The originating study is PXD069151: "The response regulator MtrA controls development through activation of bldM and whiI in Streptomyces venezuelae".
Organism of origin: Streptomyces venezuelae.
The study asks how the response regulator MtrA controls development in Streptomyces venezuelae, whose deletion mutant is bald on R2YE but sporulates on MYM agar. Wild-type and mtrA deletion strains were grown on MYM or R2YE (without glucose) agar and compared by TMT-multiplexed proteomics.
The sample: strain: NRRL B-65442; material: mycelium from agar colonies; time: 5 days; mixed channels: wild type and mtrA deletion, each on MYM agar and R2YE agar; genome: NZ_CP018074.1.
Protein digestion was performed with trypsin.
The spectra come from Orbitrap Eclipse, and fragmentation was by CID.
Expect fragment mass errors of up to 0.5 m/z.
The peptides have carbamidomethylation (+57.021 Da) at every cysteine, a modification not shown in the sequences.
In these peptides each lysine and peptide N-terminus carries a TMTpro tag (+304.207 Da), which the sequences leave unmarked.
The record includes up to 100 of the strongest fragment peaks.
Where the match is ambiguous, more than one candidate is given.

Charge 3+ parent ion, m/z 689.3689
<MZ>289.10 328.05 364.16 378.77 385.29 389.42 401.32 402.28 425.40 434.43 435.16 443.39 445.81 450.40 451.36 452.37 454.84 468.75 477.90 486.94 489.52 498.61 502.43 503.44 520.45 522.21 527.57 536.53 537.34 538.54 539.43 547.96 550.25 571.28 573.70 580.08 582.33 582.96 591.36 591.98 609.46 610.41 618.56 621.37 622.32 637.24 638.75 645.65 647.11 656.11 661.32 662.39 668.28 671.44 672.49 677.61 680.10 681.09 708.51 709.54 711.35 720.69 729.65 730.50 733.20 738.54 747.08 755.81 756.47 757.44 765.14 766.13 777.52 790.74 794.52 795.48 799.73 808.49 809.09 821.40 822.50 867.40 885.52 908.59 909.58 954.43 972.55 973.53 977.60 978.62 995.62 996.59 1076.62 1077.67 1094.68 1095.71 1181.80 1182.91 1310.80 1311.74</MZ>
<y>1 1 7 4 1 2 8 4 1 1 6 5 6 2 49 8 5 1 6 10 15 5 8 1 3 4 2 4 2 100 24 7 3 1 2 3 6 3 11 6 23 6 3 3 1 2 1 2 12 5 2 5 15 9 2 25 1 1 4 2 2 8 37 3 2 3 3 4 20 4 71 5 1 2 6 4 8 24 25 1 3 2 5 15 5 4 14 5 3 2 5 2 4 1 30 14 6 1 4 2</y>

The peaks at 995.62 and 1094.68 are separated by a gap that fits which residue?
The interval measures 99.06 and matches valine (V), residue mass 99.07.

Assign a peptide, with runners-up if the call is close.
TNTSSLSVSEM(ox)ASK (prob. 99%)

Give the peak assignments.
378.77 -> y4++, 451.36 -> y1, 452.37 -> y1 isotope, 486.94 -> y6++, 489.52 -> b7-H2O++, 502.43 -> b2-H2O, 503.44 -> b2-H2O isotope, 536.53 -> y7++, 538.54 -> y2, 539.43 -> y2 isotope, 547.96 -> b8++, 591.36 -> b9++ or y3-H2O, 609.46 -> y3, 610.41 -> y3 isotope, 621.37 -> b3, 622.32 -> b3 isotope, 647.11 -> b10-H2O++, 708.51 -> b4, 709.54 -> b4 isotope, 729.65 -> b11++, 738.54 -> y4-H2O, 756.47 -> y4, 757.44 -> y4 isotope, 765.14 -> b12++, 799.73 -> b13-H2O++, 808.49 -> b13++, 885.52 -> y5, 908.59 -> b6, 909.58 -> b6 isotope, 972.55 -> y6, 973.53 -> y6 isotope, 977.60 -> b7-H2O, 978.62 -> b7-H2O isotope, 995.62 -> b7, 996.59 -> b7 isotope, 1076.62 -> b8-H2O, 1094.68 -> b8, 1095.71 -> b8 isotope, 1181.80 -> b9, 1182.91 -> b9 isotope, 1310.80 -> b10, 1311.74 -> b10 isotope

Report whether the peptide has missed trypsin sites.
No missed sites.

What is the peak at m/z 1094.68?
At m/z 1094.68 the ion is b8, which denotes the first 8 residues (TNTSSLSV), charge 1+.